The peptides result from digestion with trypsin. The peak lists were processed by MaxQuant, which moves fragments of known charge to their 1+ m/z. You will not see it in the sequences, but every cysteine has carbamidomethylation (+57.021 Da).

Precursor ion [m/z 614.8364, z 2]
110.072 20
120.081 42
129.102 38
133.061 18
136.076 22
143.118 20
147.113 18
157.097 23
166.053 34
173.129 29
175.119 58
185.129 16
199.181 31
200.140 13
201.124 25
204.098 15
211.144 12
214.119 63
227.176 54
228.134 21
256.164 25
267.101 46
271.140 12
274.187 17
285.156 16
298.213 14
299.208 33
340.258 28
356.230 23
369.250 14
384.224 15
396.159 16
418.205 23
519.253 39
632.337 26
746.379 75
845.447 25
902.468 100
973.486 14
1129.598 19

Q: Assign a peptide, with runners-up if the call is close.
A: VGGLGVNLTGADR
Confidence: 0.99
Next best: none close

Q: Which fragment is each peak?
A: 175.119 y(1); 418.205 y(4); 519.253 y(5); 632.337 y(6); 746.379 y(7); 845.447 y(8); 902.468 y(9); 1129.598 y(12); 157.097 b(2); 214.119 b(3); 384.224 b(5); 129.102 a(2); 356.230 a(5); 200.140 int(NL-CO); 228.134 int(NL); 271.140 int(GVN); 285.156 int(GGLG)

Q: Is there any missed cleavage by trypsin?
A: Zero.

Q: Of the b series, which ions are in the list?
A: b2, b3 and b5.

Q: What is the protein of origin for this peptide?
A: DNA repair and recombination protein RAD54-like (LOC118281777, A0A9R0EUD2, Spodoptera frugiperda), residues 592 to 604; it is shared, with other genes numbering 2.

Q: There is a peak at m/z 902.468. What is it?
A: m/z 902.468 is assigned as y(9), that is, the last 9 residues (GVNLTGADR), charge 1+.